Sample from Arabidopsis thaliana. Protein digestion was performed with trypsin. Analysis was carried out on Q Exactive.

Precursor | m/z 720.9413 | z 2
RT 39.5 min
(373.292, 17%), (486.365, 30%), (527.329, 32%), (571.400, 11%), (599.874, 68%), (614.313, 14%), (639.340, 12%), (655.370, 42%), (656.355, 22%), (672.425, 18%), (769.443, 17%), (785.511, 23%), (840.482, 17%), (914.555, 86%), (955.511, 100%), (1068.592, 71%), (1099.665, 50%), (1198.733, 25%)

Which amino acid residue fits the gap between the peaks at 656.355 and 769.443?
The gap is 113.088, which matches leucine or isoleucine (L/I), residue mass 113.084.

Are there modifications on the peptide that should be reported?
Yes, the following: carbamidomethylation on K4.

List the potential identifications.
LEVK[Carbamidomethyl]EIADILLK (prob. 90%)

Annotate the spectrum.
| m/z | ion |
|---|---|
| 486.365 | y4 |
| 672.425 | y6 |
| 785.511 | y7 |
| 914.555 | y8 |
| 1099.665 | y9 |
| 1198.733 | y10 |
| 599.874 | y10^2 |
| 656.355 | b5 |
| 769.443 | b6 |
| 840.482 | b7 |
| 955.511 | b8 |
| 1068.592 | b9 |
| 639.340 | b5-NH3 |

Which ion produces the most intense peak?
The peak at m/z 955.511 is b8: the first 8 residues (LEVKEIAD), charge 1+.